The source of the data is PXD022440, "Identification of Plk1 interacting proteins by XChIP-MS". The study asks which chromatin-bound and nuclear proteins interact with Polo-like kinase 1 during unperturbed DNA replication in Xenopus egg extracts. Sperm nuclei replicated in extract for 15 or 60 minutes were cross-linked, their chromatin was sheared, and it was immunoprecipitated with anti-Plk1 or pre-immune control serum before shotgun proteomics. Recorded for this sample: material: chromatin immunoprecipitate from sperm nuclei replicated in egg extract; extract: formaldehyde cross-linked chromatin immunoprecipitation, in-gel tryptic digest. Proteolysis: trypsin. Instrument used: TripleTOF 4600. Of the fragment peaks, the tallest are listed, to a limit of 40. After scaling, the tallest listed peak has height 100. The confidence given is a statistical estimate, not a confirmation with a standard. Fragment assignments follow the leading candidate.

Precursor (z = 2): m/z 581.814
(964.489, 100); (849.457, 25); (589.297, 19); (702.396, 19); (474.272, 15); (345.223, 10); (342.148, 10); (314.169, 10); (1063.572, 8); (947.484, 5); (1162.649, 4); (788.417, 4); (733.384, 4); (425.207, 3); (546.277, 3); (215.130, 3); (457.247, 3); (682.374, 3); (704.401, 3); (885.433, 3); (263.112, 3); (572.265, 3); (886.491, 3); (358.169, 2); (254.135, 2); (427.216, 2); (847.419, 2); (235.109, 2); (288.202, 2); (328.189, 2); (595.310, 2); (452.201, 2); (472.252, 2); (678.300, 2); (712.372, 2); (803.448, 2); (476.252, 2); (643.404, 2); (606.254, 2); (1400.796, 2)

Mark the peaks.
964.49 -> y(8)+, 849.46 -> y(7)+, 589.30 -> y(5)+, 474.27 -> y(4)+, 345.22 -> y(3)+, 314.17 -> b(3)+, 457.25 -> y(4)-NH3+, 572.27 -> y(5)-NH3+, 288.20 -> y(2)+

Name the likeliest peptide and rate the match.
VVDFIDEGIR (99%)